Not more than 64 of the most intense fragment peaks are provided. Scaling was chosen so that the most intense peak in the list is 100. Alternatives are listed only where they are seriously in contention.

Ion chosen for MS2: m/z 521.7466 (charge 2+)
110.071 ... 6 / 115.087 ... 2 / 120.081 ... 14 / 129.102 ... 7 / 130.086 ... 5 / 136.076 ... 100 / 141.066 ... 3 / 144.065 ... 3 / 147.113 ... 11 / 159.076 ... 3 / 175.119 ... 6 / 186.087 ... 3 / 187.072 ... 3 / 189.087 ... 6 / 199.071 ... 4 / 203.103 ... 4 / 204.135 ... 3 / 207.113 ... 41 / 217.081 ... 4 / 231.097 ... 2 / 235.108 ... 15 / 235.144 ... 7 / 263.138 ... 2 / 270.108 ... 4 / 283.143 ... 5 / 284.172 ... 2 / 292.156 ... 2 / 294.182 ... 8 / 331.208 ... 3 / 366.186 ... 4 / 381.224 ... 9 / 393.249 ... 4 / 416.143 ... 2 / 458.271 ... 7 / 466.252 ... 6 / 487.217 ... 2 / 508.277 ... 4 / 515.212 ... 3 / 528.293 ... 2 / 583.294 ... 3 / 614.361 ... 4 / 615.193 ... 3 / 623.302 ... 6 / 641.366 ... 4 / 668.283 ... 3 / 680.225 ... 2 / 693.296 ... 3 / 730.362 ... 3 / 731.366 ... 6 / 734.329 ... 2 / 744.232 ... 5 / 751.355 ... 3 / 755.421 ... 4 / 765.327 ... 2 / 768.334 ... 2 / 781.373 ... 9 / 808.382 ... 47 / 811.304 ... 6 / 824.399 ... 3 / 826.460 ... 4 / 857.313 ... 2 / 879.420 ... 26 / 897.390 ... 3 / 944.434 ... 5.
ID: YAGQDDVFK (0.99)
Mods: none | Molecular formula: C47H67N11O16 | Precursor error: +1.8 ppm | Source protein: Kinesin family member 13B (Kif13b, A0ABK0LK29) | Residues: 147-155 | Species: Rattus norvegicus | Order not shown by the fragments: none
Explained peaks:
120.08  imm F
129.10  y1-H2O
130.09  y1-NH3
136.08  imm Y
147.11  y1
186.09  GQ internal
207.11  a2
235.11  b2
294.18  y2
393.25  y3
416.14  GQDD internal
508.28  y4
623.30  y5
734.33  y6-NH3
751.36  y6
808.38  y7
879.42  y8
Looks chimeric with: DTANLFPHK, 2+, precursor 521.77. Ions: b2 217.08, y2 284.17, y3 381.22, y4 528.29, y6 755.42, y7 826.46

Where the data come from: The sample originates from Rattus norvegicus. Conditions of this sample: strain: BXH6 recombinant inbred; material: liver; genotype: Tuft1 nonsense mutant. Proteins were subjected to digestion with trypsin. Spectra were recorded on Orbitrap Exploris 480 using HCD fragmentation.